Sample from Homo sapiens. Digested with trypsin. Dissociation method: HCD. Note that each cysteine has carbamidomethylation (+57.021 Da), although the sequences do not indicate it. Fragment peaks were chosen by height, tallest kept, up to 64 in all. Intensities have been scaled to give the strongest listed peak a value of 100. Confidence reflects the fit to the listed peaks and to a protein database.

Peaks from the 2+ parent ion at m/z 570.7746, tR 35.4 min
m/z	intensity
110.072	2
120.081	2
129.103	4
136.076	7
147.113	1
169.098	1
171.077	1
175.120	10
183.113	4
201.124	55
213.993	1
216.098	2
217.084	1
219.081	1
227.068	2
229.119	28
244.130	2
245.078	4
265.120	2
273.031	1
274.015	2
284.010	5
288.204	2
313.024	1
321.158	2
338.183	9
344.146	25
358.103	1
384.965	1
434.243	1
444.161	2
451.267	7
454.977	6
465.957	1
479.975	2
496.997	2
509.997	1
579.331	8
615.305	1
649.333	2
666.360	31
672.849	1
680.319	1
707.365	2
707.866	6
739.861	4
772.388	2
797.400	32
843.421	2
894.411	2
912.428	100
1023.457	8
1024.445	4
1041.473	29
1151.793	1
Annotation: 175.120 = y1 +R, 338.183 = y2 +Y, 451.267 = y3 +L, 579.331 = y4 +Q, 666.360 = y5 +S, 797.400 = y6 +M, 912.428 = y7 +D, 1041.473 = y8 +E, 229.119 = b2 +VE, 344.146 = b3 +D, 321.158 = y2-NH3, 434.243 = y3-NH3, 649.333 = y5-NH3, 894.411 = y7-H2O, 1023.457 = y8-H2O, 1024.445 = y8-NH3, 201.124 = a2, 216.098 = internal-SQ, 217.084 = internal-ED-CO, 219.081 = internal-MS, 227.068 = internal-ED-H2O, 245.078 = internal-ED, 136.076 = Y immonium
Candidate peptides:
* VEDMSQLYR [confident, 99%]
PTMs: none
Molecular formula: C48H77N13O17S
Backbone bonds with an ion: 8 of 8
Source protein: Protein DBF4 homolog A (DBF4, Q9UBU7)
Location: 222-230
Taxon: Homo sapiens
Measured neutral mass: 1139.535 Da